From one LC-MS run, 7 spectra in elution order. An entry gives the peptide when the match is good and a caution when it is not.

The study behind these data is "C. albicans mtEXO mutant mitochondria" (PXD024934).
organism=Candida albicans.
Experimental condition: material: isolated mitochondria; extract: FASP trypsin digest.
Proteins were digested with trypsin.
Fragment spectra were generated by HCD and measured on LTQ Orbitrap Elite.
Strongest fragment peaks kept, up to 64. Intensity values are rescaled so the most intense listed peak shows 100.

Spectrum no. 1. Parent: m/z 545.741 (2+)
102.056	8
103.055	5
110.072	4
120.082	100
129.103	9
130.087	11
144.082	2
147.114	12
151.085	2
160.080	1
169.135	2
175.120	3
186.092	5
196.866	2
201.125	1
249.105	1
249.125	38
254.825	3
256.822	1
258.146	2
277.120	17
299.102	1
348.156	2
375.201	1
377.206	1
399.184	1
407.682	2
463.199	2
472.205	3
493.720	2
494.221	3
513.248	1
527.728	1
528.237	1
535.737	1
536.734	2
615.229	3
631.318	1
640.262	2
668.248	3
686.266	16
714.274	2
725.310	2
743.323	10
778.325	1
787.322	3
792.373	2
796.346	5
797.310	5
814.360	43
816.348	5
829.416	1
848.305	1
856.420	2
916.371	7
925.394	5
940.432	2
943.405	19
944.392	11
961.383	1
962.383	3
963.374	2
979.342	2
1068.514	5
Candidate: FEASQETEK plus a sodium ion in place of a proton (+21.982 Da), site not determined 90%
Species: Candida albicans
Explained peaks:
- Imm-E, 102.056
- Imm-F, 120.082
- y1-H2O, 129.103
- y1-NH3, 130.087
- y1, 147.114
- a2, 249.125
- y2-H2O, 258.146
- b2, 277.120
- b3, 348.156
- y3, 377.206
- y7 2+, 407.682
- y8-H2O 2+, 463.199
- y8 2+, 472.205
- p-H2O 2+, 536.734
- b6, 714.274
- y6-H2O, 725.310
- y6, 743.323
- y7-H2O, 796.346
- b7-H2O, 797.310
- y7, 814.360
- y8-H2O, 925.394
- y8, 943.405

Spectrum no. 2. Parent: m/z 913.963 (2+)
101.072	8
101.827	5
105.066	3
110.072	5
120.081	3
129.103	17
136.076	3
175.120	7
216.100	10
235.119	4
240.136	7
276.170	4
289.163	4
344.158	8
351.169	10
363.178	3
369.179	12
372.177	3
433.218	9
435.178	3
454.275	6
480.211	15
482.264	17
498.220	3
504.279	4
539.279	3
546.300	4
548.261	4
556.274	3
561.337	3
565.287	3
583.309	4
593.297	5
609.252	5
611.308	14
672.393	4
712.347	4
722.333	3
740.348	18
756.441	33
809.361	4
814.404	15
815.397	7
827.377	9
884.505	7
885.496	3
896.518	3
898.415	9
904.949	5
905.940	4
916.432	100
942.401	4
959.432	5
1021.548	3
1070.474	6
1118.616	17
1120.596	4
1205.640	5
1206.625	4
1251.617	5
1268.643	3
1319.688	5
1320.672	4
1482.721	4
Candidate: SQQYNSPHQPLLGNSR with an M+1 precursor 90%
Modified residues: none; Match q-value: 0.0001; Species: Candida albicans
Explained peaks:
- Imm-Q, 101.072
- Imm-H, 110.072
- Imm-Y, 136.076
- y1, 175.120
- b2, 216.100
- b3, 344.158
- PHQ internal, 363.178
- y4, 433.218
- y5, 546.300
- y7, 756.441
- y8, 884.505
- p-NH3 2+, 904.949
- b8, 942.401
- y9, 1021.548
- b9, 1070.474
- y10, 1118.616
- y11, 1205.640
- y12, 1319.688

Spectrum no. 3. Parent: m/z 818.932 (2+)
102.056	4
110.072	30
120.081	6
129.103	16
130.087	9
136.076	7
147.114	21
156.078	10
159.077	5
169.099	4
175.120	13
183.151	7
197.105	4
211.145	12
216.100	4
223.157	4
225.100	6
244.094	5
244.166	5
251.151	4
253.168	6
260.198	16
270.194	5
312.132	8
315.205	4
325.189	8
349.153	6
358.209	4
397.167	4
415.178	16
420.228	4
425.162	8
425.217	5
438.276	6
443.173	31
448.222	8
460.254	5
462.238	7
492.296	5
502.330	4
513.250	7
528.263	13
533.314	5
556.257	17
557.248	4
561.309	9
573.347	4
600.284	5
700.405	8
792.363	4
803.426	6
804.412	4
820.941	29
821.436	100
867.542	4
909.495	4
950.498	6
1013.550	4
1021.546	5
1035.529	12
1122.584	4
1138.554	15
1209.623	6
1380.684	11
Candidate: LPLNYPTIDNHNPK with an M+1 precursor 85%
Modified residues: none; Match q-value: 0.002; Species: Candida albicans
Explained peaks:
- Imm-H, 110.072
- y1-H2O, 129.103
- y1-NH3, 130.087
- Imm-Y, 136.076
- y1, 147.114
- a2, 183.151
- b2, 211.145
- y2, 244.166
- y3, 358.209
- b4, 438.276
- y9, 1035.529

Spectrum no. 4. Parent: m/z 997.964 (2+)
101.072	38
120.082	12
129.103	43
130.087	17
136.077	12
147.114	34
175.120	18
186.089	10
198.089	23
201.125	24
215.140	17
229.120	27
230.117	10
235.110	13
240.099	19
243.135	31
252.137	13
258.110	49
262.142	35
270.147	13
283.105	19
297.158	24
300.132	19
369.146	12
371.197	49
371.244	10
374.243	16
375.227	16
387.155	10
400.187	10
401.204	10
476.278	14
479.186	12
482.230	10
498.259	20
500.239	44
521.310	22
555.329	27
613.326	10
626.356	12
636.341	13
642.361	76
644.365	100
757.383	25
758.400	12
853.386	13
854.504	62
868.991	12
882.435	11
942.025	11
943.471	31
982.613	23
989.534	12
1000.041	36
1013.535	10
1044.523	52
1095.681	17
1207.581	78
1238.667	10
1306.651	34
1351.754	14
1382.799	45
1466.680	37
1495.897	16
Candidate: VENGQC(cam)VYTWDSPSPVR with an M+1 precursor 99%
Modified residues: carbamidomethylation on C6; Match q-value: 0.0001; Species: Candida albicans
Explained peaks:
- Imm-Q, 101.072
- Imm-Y, 136.077
- y1, 175.120
- a2, 201.125
- b2, 229.120
- NGQ internal, 300.132
- y3, 371.244
- DSPS internal, 387.155
- b4, 400.187
- y5, 555.329
- y6, 642.361
- y7, 757.383
- y8, 943.471
- y9, 1044.523
- y10, 1207.581
- y11, 1306.651
- y12, 1466.680

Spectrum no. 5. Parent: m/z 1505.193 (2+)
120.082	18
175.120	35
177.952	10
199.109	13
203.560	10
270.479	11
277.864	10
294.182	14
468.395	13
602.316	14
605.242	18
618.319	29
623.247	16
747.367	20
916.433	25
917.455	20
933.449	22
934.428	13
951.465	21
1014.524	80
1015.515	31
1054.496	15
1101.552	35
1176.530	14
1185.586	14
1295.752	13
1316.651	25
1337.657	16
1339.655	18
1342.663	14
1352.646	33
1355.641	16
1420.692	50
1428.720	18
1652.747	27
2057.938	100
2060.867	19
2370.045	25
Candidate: FGFSSNPTLPEEEEQSQSPGIESNIER with an M+1 precursor 85% or FGFSSN(deam)PTLPEEEEQSQSPGIESNIER 5%
Deamidation and a 13C precursor both add about 1 Da.
Modified residues: none; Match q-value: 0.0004; Species: Candida albicans
Explained peaks (best match):
- Imm-F, 120.082
- y1, 175.120
- PT internal, 199.109
- y5, 618.319
- b6-NH3, 623.247
- y6, 747.367
- y16 2+, 916.433
- b9-H2O, 933.449
- b9-NH3, 934.428
- b9, 951.465
- y9, 1014.524
- y10, 1101.552
- y12, 1316.651
- y18, 2057.938

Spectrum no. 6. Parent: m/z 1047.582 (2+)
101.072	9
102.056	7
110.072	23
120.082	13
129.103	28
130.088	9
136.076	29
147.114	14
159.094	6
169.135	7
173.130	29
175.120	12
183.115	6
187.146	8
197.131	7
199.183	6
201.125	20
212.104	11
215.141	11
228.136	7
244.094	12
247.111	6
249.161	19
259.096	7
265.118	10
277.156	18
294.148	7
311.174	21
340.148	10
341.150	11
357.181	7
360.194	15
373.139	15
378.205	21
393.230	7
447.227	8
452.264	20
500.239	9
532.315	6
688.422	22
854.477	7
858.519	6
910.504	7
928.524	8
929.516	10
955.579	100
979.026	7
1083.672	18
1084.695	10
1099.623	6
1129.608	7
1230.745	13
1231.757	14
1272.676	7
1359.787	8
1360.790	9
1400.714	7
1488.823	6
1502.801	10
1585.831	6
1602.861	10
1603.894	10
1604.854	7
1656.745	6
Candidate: LYTINEEFKPGLPVVAFR with an M+1 precursor 99%
Modified residues: none; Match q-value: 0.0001; Species: Candida albicans
Explained peaks:
- Imm-E, 102.056
- Imm-F, 120.082
- Imm-Y, 136.076
- PV-CO internal, 169.135
- y1, 175.120
- TI-CO internal, 187.146
- PV internal, 197.131
- TI internal, 215.141
- IN internal, 228.136
- NE internal, 244.094
- YT-H2O internal, 247.111
- a2, 249.161
- EE internal, 259.096
- YT internal, 265.118
- b2, 277.156
- INE internal, 357.181
- b3-H2O, 360.194
- NEE internal, 373.139
- b3, 378.205
- y3, 393.230
- y6, 688.422
- y8, 858.519
- y9, 955.579
- y10, 1083.672
- y11, 1230.745
- y11 M+1, 1231.757
- y12, 1359.787
- y12 M+1, 1360.790
- y13, 1488.823
- b13, 1502.801
- y14-NH3, 1585.831
- y14, 1602.861

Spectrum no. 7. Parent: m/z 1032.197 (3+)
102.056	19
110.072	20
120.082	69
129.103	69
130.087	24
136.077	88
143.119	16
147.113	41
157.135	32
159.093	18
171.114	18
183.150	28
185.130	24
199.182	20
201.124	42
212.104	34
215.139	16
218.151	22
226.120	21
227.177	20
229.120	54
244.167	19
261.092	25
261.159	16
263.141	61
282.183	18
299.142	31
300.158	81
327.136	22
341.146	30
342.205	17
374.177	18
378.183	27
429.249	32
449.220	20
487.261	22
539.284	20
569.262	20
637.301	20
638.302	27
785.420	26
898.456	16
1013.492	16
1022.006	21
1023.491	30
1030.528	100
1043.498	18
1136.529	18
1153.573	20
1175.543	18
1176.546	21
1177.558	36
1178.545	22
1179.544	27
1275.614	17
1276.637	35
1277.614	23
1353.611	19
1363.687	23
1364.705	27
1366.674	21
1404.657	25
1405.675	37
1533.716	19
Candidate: YYLQALEHANEIGLDPLSDEYTGIQLK with an M+1 precursor 30%
Explained peaks:
- Imm-E, 102.056
- Imm-H, 110.072
- y1-H2O, 129.103
- y1-NH3, 130.087
- Imm-Y, 136.077
- y1, 147.113
- a2, 299.142
- b2, 327.136
- b20 2+, 1136.529
- y10, 1153.573
- y12, 1363.687